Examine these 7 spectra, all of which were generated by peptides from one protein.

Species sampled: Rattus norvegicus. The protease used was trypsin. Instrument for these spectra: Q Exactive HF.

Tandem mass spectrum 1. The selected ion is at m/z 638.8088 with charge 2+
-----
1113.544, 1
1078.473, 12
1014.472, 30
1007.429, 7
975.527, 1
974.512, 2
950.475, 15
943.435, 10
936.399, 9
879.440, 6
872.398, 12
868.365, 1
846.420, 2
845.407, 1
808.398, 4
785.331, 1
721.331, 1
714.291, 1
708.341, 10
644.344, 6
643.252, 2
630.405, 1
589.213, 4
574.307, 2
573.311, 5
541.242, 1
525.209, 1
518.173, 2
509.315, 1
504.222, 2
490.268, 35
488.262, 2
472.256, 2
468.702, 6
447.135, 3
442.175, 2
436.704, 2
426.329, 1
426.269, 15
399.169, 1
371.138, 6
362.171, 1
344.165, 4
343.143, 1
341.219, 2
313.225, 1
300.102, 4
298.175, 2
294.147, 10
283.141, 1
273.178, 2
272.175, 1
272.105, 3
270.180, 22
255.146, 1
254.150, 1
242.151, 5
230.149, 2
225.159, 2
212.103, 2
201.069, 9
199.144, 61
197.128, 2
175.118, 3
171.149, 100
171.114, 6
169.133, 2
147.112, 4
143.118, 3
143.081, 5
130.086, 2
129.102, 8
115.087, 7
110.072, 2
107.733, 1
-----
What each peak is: 147.112 (y1); 294.147 (y2); 490.268 (y4); 708.341 (y6); 936.399 (y7); 468.702 (y7^2); 1007.429 (y8); 504.222 (y8^2); 1078.473 (y9); 199.144 (b2); 270.180 (b3); 341.219 (b4); 129.102 (y1-18); 130.086 (y1-17); 230.149 (y2-64); 426.269 (y4-64); 472.256 (y4-18); 644.344 (y6-64); 872.398 (y7-64); 436.704 (y7-64^2); 943.435 (y8-64); 1014.472 (y9-64); 1113.544 (y10-64); 171.149 (a2); 313.225 (a4); 115.087 (int AA-28); 143.081 (int AA); 143.118 (int VA-28); 169.133 (int PV-28); 171.114 (int VA); 197.128 (int PV); 242.151 (int VAA); 272.105 (int AC[Nethylmaleimide]-28); 300.102 (int AC[Nethylmaleimide]); 344.165 (int M[Oxidation]PV); 371.138 (int AAC[Nethylmaleimide]); 442.175 (int AAC[Nethylmaleimide]A); 447.135 (int C[Nethylmaleimide]AM[Oxidation]); 518.173 (int AC[Nethylmaleimide]AM[Oxidation])
Top candidate: VVAAC[Nethylmaleimide]AM[Oxidation]PVM[Oxidation]K
How sure: firm
Alternatives: -

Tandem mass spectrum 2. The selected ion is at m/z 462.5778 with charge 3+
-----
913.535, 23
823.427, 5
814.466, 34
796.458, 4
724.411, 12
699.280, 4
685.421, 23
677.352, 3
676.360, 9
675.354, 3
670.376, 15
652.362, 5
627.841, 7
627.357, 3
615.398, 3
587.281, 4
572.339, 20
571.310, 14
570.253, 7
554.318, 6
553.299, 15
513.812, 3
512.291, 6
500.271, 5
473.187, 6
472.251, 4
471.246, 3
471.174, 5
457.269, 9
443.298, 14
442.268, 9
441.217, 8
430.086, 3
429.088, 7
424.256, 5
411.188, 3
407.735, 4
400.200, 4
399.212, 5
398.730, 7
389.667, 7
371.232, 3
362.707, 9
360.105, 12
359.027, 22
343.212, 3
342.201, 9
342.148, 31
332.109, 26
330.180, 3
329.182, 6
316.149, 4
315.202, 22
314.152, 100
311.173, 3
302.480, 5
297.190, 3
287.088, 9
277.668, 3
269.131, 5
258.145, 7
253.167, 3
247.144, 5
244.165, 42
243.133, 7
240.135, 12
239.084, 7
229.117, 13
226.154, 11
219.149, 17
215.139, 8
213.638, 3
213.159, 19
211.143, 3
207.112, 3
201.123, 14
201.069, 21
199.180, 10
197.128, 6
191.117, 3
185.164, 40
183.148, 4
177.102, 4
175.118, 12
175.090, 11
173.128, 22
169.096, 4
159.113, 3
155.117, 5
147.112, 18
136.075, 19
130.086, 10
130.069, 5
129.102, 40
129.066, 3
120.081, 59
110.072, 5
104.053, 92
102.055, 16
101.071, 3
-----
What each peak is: 147.112 (y1); 244.165 (y2); 315.202 (y3); 443.298 (y4); 572.339 (y5); 685.421 (y6); 343.212 (y6^2); 814.466 (y7); 407.735 (y7^2); 913.535 (y8); 457.269 (y8^2); 513.812 (y9^2); 627.841 (y10^2); 360.105 (b2); 473.187 (b3); 129.102 (y1-18); 130.086 (y1-17); 226.154 (y2-18); 297.190 (y3-18); 213.638 (y4-17^2); 277.668 (y5-18^2); 796.458 (y7-18); 398.730 (y7-18^2); 332.109 (a2); 311.173 (int EKA-18); 329.182 (int EKA); 342.201 (int LVE); 441.217 (int C[Nethylmaleimide]LV); 442.268 (int IEKA); 471.246 (int VEIE); 500.271 (int EIEK); 102.055 (imm E); 104.053 (imm M)
Top candidate: MC[Nethylmaleimide]LVEIEKAPK
How sure: firm
Alternatives: -

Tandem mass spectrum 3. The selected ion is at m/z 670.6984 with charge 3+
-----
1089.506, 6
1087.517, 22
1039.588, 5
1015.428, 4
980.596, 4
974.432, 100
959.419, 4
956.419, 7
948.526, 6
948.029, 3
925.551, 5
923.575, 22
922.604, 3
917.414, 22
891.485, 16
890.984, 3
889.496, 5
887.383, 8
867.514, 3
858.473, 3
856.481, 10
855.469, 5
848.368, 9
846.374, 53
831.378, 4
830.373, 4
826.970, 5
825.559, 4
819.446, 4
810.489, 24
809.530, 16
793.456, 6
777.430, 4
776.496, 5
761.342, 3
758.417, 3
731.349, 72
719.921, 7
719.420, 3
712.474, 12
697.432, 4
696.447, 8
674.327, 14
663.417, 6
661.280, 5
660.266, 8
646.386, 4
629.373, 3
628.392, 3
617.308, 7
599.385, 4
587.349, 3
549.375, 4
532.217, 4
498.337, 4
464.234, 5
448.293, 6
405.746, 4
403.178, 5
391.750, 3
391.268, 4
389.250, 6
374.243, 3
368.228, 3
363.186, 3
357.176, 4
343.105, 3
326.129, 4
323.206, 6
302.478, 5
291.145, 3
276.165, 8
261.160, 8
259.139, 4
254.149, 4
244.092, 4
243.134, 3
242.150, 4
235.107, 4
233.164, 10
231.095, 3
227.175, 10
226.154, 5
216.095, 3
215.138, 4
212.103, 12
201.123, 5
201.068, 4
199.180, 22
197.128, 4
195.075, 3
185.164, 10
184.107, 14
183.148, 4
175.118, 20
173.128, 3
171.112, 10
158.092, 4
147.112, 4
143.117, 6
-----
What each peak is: 175.118 (y1); 276.165 (y2); 389.250 (y3); 617.308 (y4); 674.327 (y5); 731.349 (y6); 846.374 (y7); 917.414 (y8); 974.432 (y9); 1087.517 (y10); 948.526 (y17^2); 212.103 (b2); 663.417 (b6); 810.489 (b7); 405.746 (b7^2); 923.575 (b8); 158.092 (y1-17); 259.139 (y2-17); 357.176 (y6-18^2); 956.419 (y9-18); 890.984 (y16-18^2); 891.485 (y16-17^2); 195.075 (b2-17); 291.145 (b3-18); 646.386 (b6-17); 323.206 (b6-18^2); 793.456 (b7-17); 184.107 (a2); 143.117 (int LG-28); 171.112 (int LG); 197.128 (int IT-18); 199.180 (int LL-28); 215.138 (int IT); 226.154 (int PK); 227.175 (int LL); 233.164 (int LF-28); 242.150 (int LGA); 244.092 (int GAD); 261.160 (int LF); 343.105 (int GGC[Nethylmaleimide]); 374.243 (int LLF); 549.375 (int PPKLL); 696.447 (int PPKLLF); 712.474 (int PKLLFL)
Top candidate: NPPKLLFLLGADGGC[Nethylmaleimide]ITR
How sure: firm
Alternatives: -

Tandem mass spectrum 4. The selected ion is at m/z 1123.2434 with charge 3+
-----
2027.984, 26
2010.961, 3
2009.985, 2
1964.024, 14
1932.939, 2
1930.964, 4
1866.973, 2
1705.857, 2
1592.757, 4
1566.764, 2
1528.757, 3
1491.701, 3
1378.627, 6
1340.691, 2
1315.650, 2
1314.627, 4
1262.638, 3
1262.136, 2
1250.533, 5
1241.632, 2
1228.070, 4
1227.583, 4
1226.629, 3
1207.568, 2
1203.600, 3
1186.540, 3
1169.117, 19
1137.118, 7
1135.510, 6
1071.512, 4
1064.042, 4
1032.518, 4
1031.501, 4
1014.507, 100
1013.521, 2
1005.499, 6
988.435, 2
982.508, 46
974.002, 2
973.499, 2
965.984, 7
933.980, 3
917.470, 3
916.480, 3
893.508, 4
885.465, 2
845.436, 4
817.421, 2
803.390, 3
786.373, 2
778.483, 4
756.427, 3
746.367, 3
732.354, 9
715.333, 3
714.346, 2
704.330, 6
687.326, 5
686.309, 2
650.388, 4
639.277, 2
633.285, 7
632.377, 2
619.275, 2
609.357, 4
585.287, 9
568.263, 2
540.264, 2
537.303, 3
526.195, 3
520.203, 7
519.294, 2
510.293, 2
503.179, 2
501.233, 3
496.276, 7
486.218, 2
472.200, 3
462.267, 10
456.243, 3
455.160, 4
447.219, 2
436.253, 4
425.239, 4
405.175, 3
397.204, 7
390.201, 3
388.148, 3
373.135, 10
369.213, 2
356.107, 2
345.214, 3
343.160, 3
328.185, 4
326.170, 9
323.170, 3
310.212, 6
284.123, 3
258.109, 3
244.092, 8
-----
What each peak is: 462.267 (y4); 988.435 (y8); 1135.510 (y9); 568.263 (y9^2); 1250.533 (y10); 1378.627 (y11); 1491.701 (y12); 746.367 (y12^2); 1592.757 (y13); 1705.857 (y14); 917.470 (y15^2); 1930.964 (y16); 965.984 (y16^2); 2027.984 (y17); 1014.507 (y17^2); 1064.042 (y18^2); 1169.117 (y20^2); 1226.629 (y21^2); 1262.136 (y22^2); 328.185 (b3); 456.243 (b4); 585.287 (b5); 732.354 (b6); 845.436 (b7); 916.480 (b8); 1031.501 (b9); 1241.632 (b11); 1340.691 (b12); 486.218 (y8-17^2); 1071.512 (y9-64); 1186.540 (y10-64); 1314.627 (y11-64); 1528.757 (y13-64); 933.980 (y16-64^2); 2009.985 (y17-18); 2010.961 (y17-17); 982.508 (y17-64^2); 1005.499 (y17-18^2); 714.346 (b6-18); 715.333 (b6-17); 244.092 (int DQ); 258.109 (int QE); 284.123 (int ADP); 310.212 (int PLV); 323.170 (int PPQ); 326.170 (int DPL); 343.160 (int VDQ); 373.135 (int DQE); 390.201 (int EFL); 405.175 (int QEF); 425.239 (int DPLV); 436.253 (int PPQL); 472.200 (int VDQE); 520.203 (int DQEF); 537.303 (int PPQLT); 632.377 (int PLVPPQ); 650.388 (int PPQLTI); 1262.638 (y22^2 iso1)
Top candidate: LVDQEFLADPLVPPQLTIKDFYM[Oxidation]TDSISR
How sure: firm
Alternatives: -

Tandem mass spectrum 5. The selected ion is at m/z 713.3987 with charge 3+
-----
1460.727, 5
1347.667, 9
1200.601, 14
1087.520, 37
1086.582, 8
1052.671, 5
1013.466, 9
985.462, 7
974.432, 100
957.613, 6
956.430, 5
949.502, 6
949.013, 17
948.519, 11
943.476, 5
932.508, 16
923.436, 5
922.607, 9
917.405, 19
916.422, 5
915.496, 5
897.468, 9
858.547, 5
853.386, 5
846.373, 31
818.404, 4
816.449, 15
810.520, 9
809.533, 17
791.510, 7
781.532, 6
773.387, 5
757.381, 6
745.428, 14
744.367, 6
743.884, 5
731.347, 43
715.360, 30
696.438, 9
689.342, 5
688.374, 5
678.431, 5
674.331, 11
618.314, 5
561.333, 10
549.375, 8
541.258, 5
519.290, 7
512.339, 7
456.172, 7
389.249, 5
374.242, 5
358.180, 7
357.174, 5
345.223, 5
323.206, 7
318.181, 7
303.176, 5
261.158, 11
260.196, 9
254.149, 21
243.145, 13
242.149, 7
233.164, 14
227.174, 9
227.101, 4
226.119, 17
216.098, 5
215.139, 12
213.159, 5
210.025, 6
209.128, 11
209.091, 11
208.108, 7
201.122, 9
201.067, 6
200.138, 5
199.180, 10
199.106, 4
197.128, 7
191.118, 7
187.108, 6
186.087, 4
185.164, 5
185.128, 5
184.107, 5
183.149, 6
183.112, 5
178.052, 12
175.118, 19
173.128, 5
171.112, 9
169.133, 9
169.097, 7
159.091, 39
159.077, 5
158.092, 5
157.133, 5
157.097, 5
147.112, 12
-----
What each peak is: 175.118 (y1); 389.249 (y3); 674.331 (y5); 731.347 (y6); 846.373 (y7); 917.405 (y8); 974.432 (y9); 1087.520 (y10); 1200.601 (y11); 1347.667 (y12); 948.519 (y17^2); 243.145 (b2); 678.431 (b6); 791.510 (b7); 158.092 (y1-17); 357.174 (y6-18^2); 956.430 (y9-18); 226.119 (b2-17); 242.149 (int LGA); 323.206 (int PPK); 374.242 (int LLF); 549.375 (int PPKLL); 696.438 (int PPKLLF); 949.013 (y17^2 iso1)
Top candidate: KNPPKLLFLLGADGGC[Nethylmaleimide]ITR
How sure: firm
Alternatives: -

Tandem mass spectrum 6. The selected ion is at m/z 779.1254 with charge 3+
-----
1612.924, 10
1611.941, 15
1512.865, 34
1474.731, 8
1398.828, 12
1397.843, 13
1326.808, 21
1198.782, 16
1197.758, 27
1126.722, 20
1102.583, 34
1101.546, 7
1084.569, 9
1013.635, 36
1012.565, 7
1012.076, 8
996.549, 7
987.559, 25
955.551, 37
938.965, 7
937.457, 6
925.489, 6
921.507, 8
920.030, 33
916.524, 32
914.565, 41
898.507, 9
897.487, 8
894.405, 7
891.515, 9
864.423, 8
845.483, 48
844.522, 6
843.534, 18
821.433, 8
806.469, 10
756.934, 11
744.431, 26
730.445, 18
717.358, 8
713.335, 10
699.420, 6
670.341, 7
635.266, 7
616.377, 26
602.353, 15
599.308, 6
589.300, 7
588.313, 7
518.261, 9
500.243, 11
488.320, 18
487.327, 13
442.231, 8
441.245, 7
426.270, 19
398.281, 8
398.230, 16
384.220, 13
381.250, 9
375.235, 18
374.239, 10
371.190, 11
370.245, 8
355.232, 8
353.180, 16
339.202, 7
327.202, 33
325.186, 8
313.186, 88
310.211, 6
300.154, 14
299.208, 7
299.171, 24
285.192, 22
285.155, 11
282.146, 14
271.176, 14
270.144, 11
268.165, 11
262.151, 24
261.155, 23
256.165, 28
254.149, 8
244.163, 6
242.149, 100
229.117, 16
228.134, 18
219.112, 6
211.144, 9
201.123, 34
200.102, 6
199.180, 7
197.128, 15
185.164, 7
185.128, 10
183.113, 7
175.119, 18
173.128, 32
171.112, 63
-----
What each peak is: 261.155 (y2); 374.239 (y3); 487.327 (y4); 244.163 (y4^2); 602.353 (y5); 730.445 (y6); 843.534 (y7); 914.565 (y8); 1013.635 (y9); 1126.722 (y10); 1197.758 (y11); 1326.808 (y12); 1397.843 (y13); 699.420 (y13^2); 1512.865 (y14); 756.934 (y14^2); 1611.941 (y15); 806.469 (y15^2); 891.515 (y17^2); 920.030 (y18^2); 955.551 (y19^2); 171.112 (b2); 242.149 (b3); 313.186 (b4); 426.270 (b5); 916.524 (b20-17^2); 285.192 (a4); 185.128 (int AI); 228.134 (int LN); 256.165 (int AAI); 299.171 (int IAGG); 327.202 (int AAIA); 355.232 (int VAAI)
Top candidate: AVAAIAGGLVDAEALVALKDLLNK
How sure: firm
Alternatives: -
Probable co-eluting peptide: EVAAFAQFGSDLDAATQQLLSR, charge 3, m/z 780.06; its peaks: 175.119 (y1); 229.117 (b2); 262.151 (y2); 300.154 (b3); 371.190 (b4); 375.235 (y3); 488.320 (y4); 518.261 (b5); 589.300 (b6); 616.377 (y5); 717.358 (b7); 744.431 (y6); 845.483 (y7); 864.423 (b8); 987.559 (y9); 1102.583 (y10)

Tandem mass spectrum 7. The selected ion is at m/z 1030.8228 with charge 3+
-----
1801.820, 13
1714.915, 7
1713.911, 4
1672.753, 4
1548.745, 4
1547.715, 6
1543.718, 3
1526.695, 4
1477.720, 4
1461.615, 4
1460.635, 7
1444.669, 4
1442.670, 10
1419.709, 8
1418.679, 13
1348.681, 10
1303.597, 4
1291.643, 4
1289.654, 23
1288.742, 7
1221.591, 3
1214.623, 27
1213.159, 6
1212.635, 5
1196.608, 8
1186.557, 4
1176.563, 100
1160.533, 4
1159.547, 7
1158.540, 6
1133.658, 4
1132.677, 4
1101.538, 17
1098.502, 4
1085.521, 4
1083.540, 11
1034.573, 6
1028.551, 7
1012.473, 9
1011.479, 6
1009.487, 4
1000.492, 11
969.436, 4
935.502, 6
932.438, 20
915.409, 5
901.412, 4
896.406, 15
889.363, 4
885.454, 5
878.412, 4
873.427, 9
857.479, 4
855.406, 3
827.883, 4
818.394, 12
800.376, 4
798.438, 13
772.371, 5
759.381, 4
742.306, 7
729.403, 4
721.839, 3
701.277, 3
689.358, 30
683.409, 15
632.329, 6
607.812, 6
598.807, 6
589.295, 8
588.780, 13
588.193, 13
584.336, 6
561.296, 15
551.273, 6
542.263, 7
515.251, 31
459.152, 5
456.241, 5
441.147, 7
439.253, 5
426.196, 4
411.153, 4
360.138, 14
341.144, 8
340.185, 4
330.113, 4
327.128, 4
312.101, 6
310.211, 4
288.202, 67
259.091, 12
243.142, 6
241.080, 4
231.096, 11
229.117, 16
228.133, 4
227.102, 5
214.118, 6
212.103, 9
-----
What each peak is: 288.202 (y2); 561.296 (y5); 632.329 (y6); 689.358 (y7); 818.394 (y8); 932.438 (y9); 515.251 (y10^2); 1176.563 (y11); 588.780 (y11^2); 1289.654 (y12); 1418.679 (y13); 1547.715 (y14); 229.117 (b2); 456.241 (b4); 584.336 (b5); 683.409 (b6); 798.438 (b7); 885.454 (b8); 1000.492 (b9); 1101.538 (b10); 551.273 (b10^2); 1214.623 (b11); 607.812 (b11^2); 1442.670 (b12); 721.839 (b12^2); 1543.718 (b13); 772.371 (b13^2); 1672.753 (b14); 1801.820 (b15); 901.412 (b15^2); 800.376 (y8-18); 915.409 (y9-17); 1011.479 (y10-18); 1012.473 (y10-17); 1158.540 (y11-18); 1159.547 (y11-17); 1083.540 (b10-18); 542.263 (b10-18^2); 1196.608 (b11-18); 598.807 (b11-18^2); 1526.695 (b13-17); 827.883 (b14-18^2); 212.103 (int PN); 228.133 (int LN); 231.096 (int TE); 241.080 (int EE-18); 243.142 (int NK); 259.091 (int EE); 341.144 (int PNE); 360.138 (int TEE); 459.152 (int C[Nethylmaleimide]TE); 588.193 (int C[Nethylmaleimide]TEE)
Top candidate: DLLNKVDSDTLC[Nethylmaleimide]TEEIFPNEGAGTDLR
How sure: firm
Alternatives: -

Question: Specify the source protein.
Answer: NADH-ubiquinone oxidoreductase 75 kDa subunit, mitochondrial (Ndufs1, Q66HF1).

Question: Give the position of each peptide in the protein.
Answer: MCLVEIEKAPK (77-87), VVAACAMPVMK (88-98), AVAAIAGGLVDAEALVALKDLLNK (337-360), DLLNKVDSDTLCTEEIFPNEGAGTDLR (356-382), KNPPKLLFLLGADGGCITR (539-557), NPPKLLFLLGADGGCITR (540-557), LVDQEFLADPLVPPQLTIKDFYMTDSISR (674-702).

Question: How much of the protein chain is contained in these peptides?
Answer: The peptides include 116 of the 727 residues of the protein (16%).